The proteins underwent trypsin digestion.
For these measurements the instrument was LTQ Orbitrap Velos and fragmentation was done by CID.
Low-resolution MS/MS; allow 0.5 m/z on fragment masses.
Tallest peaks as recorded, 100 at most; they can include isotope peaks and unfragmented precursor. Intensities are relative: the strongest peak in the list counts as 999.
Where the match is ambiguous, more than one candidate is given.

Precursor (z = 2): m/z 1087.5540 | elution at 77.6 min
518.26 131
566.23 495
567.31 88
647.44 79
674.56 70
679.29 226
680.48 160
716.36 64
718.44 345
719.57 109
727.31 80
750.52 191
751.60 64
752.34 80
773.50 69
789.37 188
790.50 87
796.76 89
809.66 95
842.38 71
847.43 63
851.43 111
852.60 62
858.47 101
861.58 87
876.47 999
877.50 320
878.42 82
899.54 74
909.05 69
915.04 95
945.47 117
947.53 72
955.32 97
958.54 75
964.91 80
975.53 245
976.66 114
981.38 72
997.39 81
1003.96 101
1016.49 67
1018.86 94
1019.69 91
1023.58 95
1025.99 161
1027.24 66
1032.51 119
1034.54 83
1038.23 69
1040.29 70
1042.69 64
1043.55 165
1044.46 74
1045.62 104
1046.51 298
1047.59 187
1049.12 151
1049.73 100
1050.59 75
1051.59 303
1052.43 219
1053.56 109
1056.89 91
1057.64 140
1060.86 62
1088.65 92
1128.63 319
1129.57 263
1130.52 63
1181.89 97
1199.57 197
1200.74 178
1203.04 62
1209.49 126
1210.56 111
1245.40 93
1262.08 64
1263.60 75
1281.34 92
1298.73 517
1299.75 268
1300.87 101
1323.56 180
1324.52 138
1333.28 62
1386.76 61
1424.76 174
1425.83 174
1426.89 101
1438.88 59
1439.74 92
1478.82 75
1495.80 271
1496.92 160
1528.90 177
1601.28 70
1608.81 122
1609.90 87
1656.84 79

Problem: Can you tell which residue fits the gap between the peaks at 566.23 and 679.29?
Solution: A gap of 113.06 fits leucine or isoleucine (L/I), residue mass 113.08.

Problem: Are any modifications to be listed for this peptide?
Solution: Yes, it bears cyclisation to pyroglutamate on the N-terminus.

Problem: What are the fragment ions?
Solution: y4 = 518.26 | y5 +E = 647.44 | y6 +A = 718.44 | y7 +A = 789.37 | y8 +S = 876.47 | y9 +V = 975.53 | y10 +A = 1046.51 | y11 +Y = 1209.49 | y12 +N = 1323.56 | y13 +T = 1424.76 | y14 +A = 1495.80 | y15 +L = 1608.81 | y16^2 +L = 861.58 | b5 = 566.23 | b6 +L = 679.29 | b7 +A = 750.52 | b8 +T = 851.43 | b10 +NY = 1128.63 | b11 +A = 1199.57 | b12 +V = 1298.73 | b16 = 1656.84 | y8-18 = 858.47 | y9-17 = 958.54 | y14-17 = 1478.82 | b9-18 = 947.53 | b14-18 = 1438.88 | b14-17 = 1439.74 | b5+i = 567.31 | y6+i = 719.57 | b7+i = 751.60 | y7+i = 790.50 | b8+i = 852.60 | y8+i = 877.50 | y9+i = 976.66 | y10+i = 1047.59 | b10+i = 1129.57 | b11+i = 1200.74 | y11+i = 1210.56 | b12+i = 1299.75 | y12+i = 1324.52 | y13+i = 1425.83 | y14+i = 1496.92 | y15+i = 1609.90

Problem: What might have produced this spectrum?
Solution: (pyro)-QNLNLLATNYAVSAAEETLR
Probability: 99%

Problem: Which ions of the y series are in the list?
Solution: y4, y5, y6, y7, y8, y9, y10, y11, y12, y13, y14, y15 and y16.

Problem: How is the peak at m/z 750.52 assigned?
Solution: The ion observed at m/z 750.52 is b7. It represents the first 7 residues (QNLNLLA), charge 1+.

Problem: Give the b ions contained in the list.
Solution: b5, b6, b7, b8, b10, b11, b12 and b16.

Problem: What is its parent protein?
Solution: Outer membrane efflux protein (PP_4923, Q88DA4), residues 251 to 270.